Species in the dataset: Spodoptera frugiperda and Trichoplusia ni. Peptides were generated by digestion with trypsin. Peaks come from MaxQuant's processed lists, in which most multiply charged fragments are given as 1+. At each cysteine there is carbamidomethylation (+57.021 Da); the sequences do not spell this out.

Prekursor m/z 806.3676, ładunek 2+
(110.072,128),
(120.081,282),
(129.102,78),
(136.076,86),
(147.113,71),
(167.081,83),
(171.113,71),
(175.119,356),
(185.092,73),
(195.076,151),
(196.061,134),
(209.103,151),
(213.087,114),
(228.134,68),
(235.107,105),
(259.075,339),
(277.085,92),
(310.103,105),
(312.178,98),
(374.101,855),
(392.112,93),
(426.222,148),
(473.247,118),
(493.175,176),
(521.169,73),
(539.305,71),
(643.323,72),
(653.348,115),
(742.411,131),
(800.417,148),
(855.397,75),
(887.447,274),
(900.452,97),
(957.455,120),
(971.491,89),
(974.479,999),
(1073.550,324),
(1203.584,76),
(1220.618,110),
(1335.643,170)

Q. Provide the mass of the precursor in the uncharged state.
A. The neutral mass is 1610.721 Da, from (m/z − 1.00728) × 2.

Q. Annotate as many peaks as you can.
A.
* 175.12 = y1 +R
* 312.18 = y2 +H
* 426.22 = y3 +N
* 539.31 = y4 +I
* 653.35 = y5 +N
* 800.42 = y6 +F
* 887.45 = y7 +S
* 974.48 = y8 +S
* 1073.55 = y9 +V
* 1220.62 = y10 +F
* 1335.64 = y11 +D
* 277.09 = b2 +EM[Oxidation]
* 392.11 = b3 +D
* 957.46 = y8-NH3
* 1203.58 = y10-NH3
* 213.09 = b2-CH4SO
* 259.08 = b2-H2O
* 374.10 = b3-H2O
* 521.17 = b4-H2O
* 228.13 = internal NI
* 235.11 = internal SF
* 110.07 = imm H
* 120.08 = imm F

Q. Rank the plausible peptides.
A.
1. EM[Oxidation]DFVSSFNINHR (0.99)

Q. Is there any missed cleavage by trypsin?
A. It has none.

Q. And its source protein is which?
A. Aldo-keto reductase AKR2E4-like (LOC118274800, A0A2H1V815, Spodoptera frugiperda), residues 281 to 293.

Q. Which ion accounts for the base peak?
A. Identity of m/z 974.479: y8 - the last 8 residues (SSFNINHR), charge 1+.

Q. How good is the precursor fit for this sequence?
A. The error is +3.7 ppm relative to the theoretical m/z of 806.3646.